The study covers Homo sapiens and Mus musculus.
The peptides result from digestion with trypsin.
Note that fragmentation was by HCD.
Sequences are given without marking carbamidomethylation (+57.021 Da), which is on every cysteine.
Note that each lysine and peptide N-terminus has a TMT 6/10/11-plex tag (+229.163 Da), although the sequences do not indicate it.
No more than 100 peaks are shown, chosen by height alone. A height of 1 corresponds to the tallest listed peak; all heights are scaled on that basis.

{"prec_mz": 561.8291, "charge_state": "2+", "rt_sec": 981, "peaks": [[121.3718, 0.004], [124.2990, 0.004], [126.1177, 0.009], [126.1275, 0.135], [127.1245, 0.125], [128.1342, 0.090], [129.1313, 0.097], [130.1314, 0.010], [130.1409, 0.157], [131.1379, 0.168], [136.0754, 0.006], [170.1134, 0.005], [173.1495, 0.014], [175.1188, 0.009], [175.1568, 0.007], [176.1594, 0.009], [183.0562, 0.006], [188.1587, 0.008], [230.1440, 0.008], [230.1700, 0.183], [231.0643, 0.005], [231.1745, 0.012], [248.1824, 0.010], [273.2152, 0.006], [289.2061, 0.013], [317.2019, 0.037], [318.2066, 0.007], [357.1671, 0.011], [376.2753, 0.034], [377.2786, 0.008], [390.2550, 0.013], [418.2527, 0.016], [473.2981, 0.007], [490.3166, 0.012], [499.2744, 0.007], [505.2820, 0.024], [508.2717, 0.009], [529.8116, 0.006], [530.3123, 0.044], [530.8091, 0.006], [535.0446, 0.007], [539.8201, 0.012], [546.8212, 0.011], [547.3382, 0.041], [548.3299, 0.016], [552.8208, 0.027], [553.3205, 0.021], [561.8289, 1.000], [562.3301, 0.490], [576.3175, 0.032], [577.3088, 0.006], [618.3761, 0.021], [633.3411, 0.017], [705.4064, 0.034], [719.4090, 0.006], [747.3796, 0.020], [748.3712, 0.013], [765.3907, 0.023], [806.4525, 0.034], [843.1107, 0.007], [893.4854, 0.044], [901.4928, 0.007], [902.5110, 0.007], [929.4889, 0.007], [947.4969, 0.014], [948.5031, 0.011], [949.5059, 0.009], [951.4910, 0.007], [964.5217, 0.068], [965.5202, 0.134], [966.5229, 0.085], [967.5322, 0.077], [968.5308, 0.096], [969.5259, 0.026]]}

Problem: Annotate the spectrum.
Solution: {"376.2753": "y1", "490.3166": "y2", "547.3382": "y3", "618.3761": "y4", "705.4064": "y5", "806.4525": "y6", "317.2019": "b1", "418.2527": "b2", "505.2820": "b3", "576.3175": "b4", "633.3411": "b5", "747.3796": "b6", "530.3123": "y3-NH3", "289.2061": "a1", "390.2550": "a2", "552.8208": "precursor-H2O^2+", "561.8289": "precursor^2+", "230.1700": "cleaved tag", "126.1177": "tag reporter", "126.1275": "tag reporter", "127.1245": "tag reporter", "128.1342": "tag reporter", "129.1313": "tag reporter", "130.1314": "tag reporter", "130.1409": "tag reporter", "131.1379": "tag reporter", "231.1745": "cleaved tag isotope", "318.2066": "b1 isotope", "377.2786": "y1 isotope", "553.3205": "precursor-H2O^2+ isotope", "562.3301": "precursor^2+ isotope"}

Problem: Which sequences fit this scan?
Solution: STSAGNK [very strong]

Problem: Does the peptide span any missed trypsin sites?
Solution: Missed sites: 0.

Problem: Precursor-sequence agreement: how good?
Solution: Using the theoretical m/z of 561.8296, one obtains an error of -0.9 ppm.

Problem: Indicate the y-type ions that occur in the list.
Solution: y1, y2, y3, y4, y5 and y6.

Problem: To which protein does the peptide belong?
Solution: Cytospin-A (Specc1l, Q2KN98, Mus musculus), residues 111 to 117.